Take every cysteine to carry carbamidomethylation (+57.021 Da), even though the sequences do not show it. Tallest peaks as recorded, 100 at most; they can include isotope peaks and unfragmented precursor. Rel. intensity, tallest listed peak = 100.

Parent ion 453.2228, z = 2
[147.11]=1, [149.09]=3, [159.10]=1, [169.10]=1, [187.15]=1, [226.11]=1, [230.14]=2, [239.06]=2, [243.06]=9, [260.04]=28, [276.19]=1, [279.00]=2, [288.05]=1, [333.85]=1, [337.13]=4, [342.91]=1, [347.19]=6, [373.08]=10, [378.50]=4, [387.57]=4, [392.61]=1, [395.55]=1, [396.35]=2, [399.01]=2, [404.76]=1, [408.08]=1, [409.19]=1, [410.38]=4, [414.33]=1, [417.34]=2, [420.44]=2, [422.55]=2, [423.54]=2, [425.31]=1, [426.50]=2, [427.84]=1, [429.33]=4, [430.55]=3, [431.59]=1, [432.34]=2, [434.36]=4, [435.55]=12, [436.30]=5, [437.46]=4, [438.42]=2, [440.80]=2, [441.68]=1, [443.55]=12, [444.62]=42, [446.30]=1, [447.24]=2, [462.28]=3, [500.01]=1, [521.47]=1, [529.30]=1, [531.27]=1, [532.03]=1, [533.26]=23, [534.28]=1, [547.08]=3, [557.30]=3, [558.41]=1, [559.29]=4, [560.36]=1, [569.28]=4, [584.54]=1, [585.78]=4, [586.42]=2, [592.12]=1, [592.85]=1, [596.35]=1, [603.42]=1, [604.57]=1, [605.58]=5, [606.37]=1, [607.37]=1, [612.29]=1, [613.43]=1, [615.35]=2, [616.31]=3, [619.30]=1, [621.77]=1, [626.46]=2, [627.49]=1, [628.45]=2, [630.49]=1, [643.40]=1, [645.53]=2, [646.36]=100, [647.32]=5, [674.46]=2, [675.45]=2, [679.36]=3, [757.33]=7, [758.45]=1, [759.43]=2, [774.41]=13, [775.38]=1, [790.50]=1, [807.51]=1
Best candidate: MQLADAEK - 0.99
Modified residues: none
Calculated monoisotopic mass: 904.4324 Da
Precursor error: -1.5 ppm
Share of listed intensity explained: 60%
Cleavages seen: 5 of 7
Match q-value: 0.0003
Protein: Uncharacterized protein YvdC (yvdC, O32263)
Residues: 1-8
Species: Bacillus subtilis
Measured neutral mass: 904.431 Da
Peak annotations: y3 at 347.19, y4 at 462.28, y5 at 533.26, y6 at 646.36, y7 at 774.41, b2 at 260.04, b3 at 373.08, b5 at 559.29, y7-NH3 at 757.33, b2-NH3 at 243.06, prec-H2O 2+ at 444.62, y5 isotope at 534.28, b5 isotope at 560.36, y6 isotope at 647.32, y7-NH3 isotope at 758.45, y7 isotope at 775.38

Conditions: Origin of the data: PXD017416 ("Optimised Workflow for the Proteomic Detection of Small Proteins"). The sample was taken from Bacillus subtilis subsp. subtilis str. 168. Sample details: strain: 168 trp+; material: cells (intracellular proteins); extract: Lys-C digest; method: LTQ Orbitrap Elite, CID. The experiment used CID for fragmentation. MS2 resolution: low (0.5 m/z tolerance).